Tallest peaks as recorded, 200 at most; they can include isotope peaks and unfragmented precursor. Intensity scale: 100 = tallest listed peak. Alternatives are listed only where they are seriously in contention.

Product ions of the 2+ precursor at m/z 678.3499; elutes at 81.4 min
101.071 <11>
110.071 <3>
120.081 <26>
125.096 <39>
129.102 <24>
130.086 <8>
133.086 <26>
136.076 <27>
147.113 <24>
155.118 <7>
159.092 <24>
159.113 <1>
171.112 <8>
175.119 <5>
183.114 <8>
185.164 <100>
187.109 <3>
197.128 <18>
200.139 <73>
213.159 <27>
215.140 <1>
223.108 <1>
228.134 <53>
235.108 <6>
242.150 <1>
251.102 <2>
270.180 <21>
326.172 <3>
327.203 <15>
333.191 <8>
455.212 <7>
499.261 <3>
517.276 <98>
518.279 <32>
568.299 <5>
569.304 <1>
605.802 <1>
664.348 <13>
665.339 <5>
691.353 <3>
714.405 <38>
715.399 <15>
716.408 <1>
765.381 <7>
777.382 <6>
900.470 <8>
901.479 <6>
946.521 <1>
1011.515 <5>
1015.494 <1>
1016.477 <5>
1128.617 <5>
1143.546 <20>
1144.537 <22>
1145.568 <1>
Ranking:
1) VLGASYTFPSWK	90%
Mods: none
Monoisotopic mass: 1354.6921 Da
Precursor mass error: -5.1 ppm
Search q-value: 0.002
Peak labels:
- 120.081: imm. F
- 129.102: y1-H2O
- 130.086: y1-NH3
- 136.076: imm. Y
- 147.113: y1
- 159.092: imm. W
- 171.112: int(LG)
- 185.164: a2
- 213.159: b2
- 223.108: int(SY-CO)
- 242.150: int(LGA)
- 251.102: int(SY)
- 270.180: b3
- 333.191: y2
- 499.261: y4-H2O
- 517.276: y4
- 518.279: y4 M+1
- 664.348: y5
- 1015.494: y8
- 1143.546: y10

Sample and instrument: Species of origin: Arabidopsis thaliana. Digestion: trypsin. Run on Q Exactive.